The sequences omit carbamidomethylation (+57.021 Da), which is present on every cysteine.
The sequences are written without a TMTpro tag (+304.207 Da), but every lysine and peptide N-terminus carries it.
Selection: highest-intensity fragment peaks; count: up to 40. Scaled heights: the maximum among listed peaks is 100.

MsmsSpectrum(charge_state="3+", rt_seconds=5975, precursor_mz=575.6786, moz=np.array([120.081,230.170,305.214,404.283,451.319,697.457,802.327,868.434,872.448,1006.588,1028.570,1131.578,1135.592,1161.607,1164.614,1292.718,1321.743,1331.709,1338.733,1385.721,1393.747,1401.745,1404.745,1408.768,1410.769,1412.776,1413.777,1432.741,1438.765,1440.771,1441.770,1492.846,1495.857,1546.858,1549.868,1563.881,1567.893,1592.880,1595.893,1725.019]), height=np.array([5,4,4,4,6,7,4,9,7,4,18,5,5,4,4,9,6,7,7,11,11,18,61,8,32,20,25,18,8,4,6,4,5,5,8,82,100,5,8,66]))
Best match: unknown
Precursor neutral mass: 1724.014 Da

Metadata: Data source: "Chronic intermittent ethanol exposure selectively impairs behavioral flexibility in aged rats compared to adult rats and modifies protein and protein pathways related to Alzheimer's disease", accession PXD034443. The sample analysed here came from Rattus norvegicus. The enzyme used for digestion was trypsin. For these measurements the instrument was Q Exactive HF.